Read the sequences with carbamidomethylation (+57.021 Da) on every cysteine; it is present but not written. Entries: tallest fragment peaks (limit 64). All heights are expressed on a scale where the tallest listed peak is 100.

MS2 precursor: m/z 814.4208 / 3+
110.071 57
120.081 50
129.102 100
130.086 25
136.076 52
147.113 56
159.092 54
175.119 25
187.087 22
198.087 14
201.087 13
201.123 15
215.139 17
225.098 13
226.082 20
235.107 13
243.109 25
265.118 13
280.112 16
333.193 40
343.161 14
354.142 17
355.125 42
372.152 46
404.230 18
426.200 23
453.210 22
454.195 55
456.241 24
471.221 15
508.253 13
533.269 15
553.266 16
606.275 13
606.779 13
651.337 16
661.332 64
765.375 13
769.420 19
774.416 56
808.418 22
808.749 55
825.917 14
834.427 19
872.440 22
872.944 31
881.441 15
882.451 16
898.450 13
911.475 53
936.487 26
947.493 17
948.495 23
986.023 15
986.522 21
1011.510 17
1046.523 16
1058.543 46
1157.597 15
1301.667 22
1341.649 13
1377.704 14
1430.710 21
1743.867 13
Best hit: QNEVVKAELEGSVFHLGAEAWK
Confidence in the match: near certain
Modifications: none
Theoretical neutral mass: 2440.2387 Da
Explained intensity: 78%
Bonds covered: 16 of 21
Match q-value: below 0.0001
Protein: Triosephosphate isomerase (tpiA, A0A2M8TS90)
Position in protein: 593-614
Organism: Prevotella intermedia
Stretches of unproven order: Q1-N2, E8-L9, G11-V13, G17-A18
Fragment assignments: {"y(1)": 147.113, "y(2)": 333.193, "y(3)": 404.230, "y(4)": 533.269, "y(6)": 661.332, "y(7)": 774.416, "y(8)": 911.475, "y(8)^2": 456.241, "y(9)": 1058.543, "y(12)": 1301.667, "y(12)^2": 651.337, "y(13)": 1430.710, "y(16)": 1743.867, "y(16)^2": 872.440, "y(17)^2": 936.487, "y(18)^2": 986.023, "b(2)": 243.109, "b(3)": 372.152, "b(4)": 471.221, "b(7)": 769.420, "b(15)^2": 834.427, "y(1)-H2O": 129.102, "y(1)-NH3": 130.086, "b(2)-H2O": 225.098, "b(2)-NH3": 226.082, "b(3)-H2O": 354.142, "b(3)-NH3": 355.125, "b(4)-H2O": 453.210, "b(4)-NH3": 454.195, "b(5)-NH3": 553.266, "b(8)-NH3": 881.441, "b(15)-NH3^2": 825.917, "b(16)-NH3^2": 882.451, "b(20)-NH3^2": 1046.523, "prec-H2O^3": 808.418, "prec-NH3^3": 808.749, "int(AE)": 201.087, "int(NEV)": 343.161, "imm. H": 110.071, "imm. F": 120.081, "imm. W": 159.092, "y(16)^2+i": 872.944, "y(18)^2+i": 986.522}

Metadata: Sample organism: Prevotella intermedia ATCC 25611 = DSM 20706. Sample conditions: strain: ATCC 25611; medium: brain-heart infusion and tryptic soy broth with hemin, vitamin K and cysteine; time: 24 h growth. Digestion enzyme: trypsin. The experiment used Orbitrap Fusion Lumos as its mass spectrometer.